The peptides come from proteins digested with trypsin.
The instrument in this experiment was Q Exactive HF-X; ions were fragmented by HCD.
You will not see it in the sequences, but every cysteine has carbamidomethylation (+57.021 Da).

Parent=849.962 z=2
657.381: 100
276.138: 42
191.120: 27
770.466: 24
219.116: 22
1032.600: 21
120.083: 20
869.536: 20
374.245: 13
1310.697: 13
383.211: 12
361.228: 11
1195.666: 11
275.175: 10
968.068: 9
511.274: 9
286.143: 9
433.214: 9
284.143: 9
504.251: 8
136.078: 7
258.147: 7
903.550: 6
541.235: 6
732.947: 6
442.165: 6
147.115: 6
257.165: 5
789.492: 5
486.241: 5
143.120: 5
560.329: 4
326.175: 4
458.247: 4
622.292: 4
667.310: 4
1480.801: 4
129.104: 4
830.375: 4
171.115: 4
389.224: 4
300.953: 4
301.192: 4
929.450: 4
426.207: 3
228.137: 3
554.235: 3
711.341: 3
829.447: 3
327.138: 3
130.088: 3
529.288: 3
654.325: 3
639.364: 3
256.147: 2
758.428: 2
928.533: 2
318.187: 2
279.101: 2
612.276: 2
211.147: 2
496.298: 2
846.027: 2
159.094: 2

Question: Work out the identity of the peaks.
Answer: 120.083 = imm(F) | 129.104 = y1-18 | 130.088 = y1-17 | 136.078 = imm(Y) | 143.120 = internal-GL-28 | 147.115 = y1 | 159.094 = imm(W) | 171.115 = internal-GL | 191.120 = a2 | 211.147 = internal-IP | 219.116 = b2 | 228.137 = internal-VQ | 256.147 = internal-PW-28 | 257.165 = y2-18 | 258.147 = y2-17 | 275.175 = y2 | 276.138 = b3 | 279.101 = internal-DY | 284.143 = internal-PW | 286.143 = internal-GLD | 318.187 = internal-FGL | 327.138 = internal-YY | 361.228 = a4 | 374.245 = y3 | 383.211 = internal-PWV | 389.224 = b4 | 426.207 = internal-YYV | 433.214 = internal-FGLD | 442.165 = internal-DYY | 486.241 = b5-18 | 496.298 = internal-VIPW | 504.251 = b5 | 511.274 = internal-PWVQ | 541.235 = internal-DYYV | 560.329 = y4 | 657.381 = y5 | 770.466 = y6 | 830.375 = b7 | 869.536 = y7 | 929.450 = b8 | 1032.600 = y8 | 1195.666 = y9 | 1310.697 = y10 | 1480.801 = y12

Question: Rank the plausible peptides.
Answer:
#1 AFGLDYYVIPWVQK: 99%

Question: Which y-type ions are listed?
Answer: y1, y2, y3, y4, y5, y6, y7, y8, y9, y10 and y12.

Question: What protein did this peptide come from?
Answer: NADH:ubiquinone reductase (non-electrogenic) (CKN69_03465, A0A2R7ZTK3, Carnobacterium divergens), residues 593 to 606; number of other genes with the same peptide: 2.